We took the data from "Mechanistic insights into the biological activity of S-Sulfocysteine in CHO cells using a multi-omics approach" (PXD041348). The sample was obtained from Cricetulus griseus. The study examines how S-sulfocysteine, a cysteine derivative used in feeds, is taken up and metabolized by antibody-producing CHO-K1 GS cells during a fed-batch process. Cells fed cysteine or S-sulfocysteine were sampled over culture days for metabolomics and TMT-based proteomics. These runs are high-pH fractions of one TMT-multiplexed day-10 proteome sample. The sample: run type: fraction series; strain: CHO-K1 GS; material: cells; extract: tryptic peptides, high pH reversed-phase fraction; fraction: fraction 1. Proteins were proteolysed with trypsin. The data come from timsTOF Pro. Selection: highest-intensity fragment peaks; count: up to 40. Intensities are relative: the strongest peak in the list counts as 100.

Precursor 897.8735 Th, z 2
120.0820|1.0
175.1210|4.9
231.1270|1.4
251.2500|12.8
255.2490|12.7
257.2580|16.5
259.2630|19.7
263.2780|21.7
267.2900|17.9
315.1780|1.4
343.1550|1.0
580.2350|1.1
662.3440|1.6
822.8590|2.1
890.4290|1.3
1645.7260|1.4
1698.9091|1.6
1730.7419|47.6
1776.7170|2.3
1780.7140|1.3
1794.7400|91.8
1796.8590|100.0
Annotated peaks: 120.0820 = immonium F, 175.1210 = y1, 580.2350 = y4, 662.3440 = b4, 1794.7400 = precursor
Peptide matches:
1. [+304.2071]-GANDFMC[+57.0215]DEM[+15.9949]ER (confidence 0.80)
2. [+304.2071]-GANDFM[+15.9949]C[+57.0215]DEMER (confidence 0.10)
Localization is not certain.
Protein: T-complex protein 1 subunit alpha (TCP1, P18279) | Residues: 379-390 | Precursor neutral mass: 1793.732 Da